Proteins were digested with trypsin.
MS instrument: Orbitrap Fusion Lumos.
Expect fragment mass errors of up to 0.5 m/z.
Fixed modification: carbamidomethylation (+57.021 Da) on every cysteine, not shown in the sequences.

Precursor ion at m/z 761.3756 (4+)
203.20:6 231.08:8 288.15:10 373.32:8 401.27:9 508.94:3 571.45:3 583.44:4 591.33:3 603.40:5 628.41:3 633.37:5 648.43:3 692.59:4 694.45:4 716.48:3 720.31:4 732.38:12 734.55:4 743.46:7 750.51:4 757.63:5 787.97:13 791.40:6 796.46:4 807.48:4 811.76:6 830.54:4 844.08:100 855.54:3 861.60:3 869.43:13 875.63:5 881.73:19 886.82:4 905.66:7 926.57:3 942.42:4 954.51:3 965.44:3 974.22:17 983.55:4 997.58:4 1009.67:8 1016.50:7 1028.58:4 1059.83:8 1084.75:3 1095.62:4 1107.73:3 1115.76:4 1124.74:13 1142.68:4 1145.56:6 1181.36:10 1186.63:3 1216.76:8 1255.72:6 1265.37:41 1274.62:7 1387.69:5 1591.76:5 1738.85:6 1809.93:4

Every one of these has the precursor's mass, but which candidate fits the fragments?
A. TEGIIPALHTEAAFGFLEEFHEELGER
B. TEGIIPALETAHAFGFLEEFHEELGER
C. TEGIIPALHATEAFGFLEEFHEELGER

B - TEGIIPALETAHAFGFLEEFHEELGER. Looking at matched b and y ions, we get 26 for A, 29 for B and 26 for C.

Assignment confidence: 0.99
Fragment assignments: 203.20 (a2), 231.08 (b2), 288.15 (b3), 373.32 (a4), 401.27 (b4), 508.94 (y8++), 603.40 (y5), 694.45 (y11++), 732.38 (y6), 796.46 (y13++), 844.08 (y22+++), 869.43 (y7), 881.73 (y23+++), 905.66 (y15++), 974.22 (y16++), 997.58 (a10), 1009.67 (y17++), 1016.50 (y8), 1059.83 (y18++), 1124.74 (y19++), 1145.56 (y9), 1181.36 (y20++), 1216.76 (y21++), 1265.37 (y22++), 1274.62 (y10), 1387.69 (y11), 1591.76 (y13), 1738.85 (y14), 1809.93 (y15)